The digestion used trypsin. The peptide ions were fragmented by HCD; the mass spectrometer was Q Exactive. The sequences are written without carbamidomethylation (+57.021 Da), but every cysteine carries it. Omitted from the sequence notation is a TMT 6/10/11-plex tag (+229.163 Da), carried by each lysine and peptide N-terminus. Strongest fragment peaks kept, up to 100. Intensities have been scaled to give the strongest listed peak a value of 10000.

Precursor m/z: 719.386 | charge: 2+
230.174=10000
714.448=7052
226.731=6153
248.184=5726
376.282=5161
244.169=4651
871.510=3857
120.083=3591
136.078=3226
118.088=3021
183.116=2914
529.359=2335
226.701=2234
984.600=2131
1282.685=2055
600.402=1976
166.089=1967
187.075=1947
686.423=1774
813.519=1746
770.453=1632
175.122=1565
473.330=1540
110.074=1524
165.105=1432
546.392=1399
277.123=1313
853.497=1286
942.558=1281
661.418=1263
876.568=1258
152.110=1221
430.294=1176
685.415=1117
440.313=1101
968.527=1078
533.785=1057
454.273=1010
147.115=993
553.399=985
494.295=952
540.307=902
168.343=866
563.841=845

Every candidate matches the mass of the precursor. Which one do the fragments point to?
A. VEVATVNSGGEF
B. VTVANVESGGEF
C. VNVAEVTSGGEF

B.

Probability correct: 99%
What each peak is: 120.083 (imm(F)), 166.089 (y1), 230.174 (tag ion), 277.123 (y2-H2O), 430.294 (b2), 529.359 (b3), 600.402 (b4), 714.448 (b5), 813.519 (b6), 942.558 (b7)